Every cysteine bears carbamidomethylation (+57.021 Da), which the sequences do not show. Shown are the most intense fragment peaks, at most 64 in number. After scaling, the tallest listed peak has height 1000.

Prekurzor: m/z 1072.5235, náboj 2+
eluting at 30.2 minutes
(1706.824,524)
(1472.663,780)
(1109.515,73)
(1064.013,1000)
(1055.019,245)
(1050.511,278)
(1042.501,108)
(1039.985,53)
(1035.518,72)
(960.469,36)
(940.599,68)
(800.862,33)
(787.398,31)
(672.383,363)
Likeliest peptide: HSGRPGGMTVETFDQLQQR (prob. 90%)
Monoisotopic mass: 2143.0229 Da
Share of listed intensity explained: 79%
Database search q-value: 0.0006
From protein: Large ribosomal subunit protein uL13c (RPL13, Q9SYL9)
Species: Arabidopsis thaliana
Annotated peaks: 672.383 y5, 787.398 y6, 800.862 b15^2, 960.469 y17^2, 1035.518 y8, 1064.013 precursor-17^2, 1109.515 b11, 1472.663 b14, 1706.824 y15

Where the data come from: Taxonomy: Arabidopsis thaliana. Digestion was done with trypsin. The mass spectrometer was Q Exactive.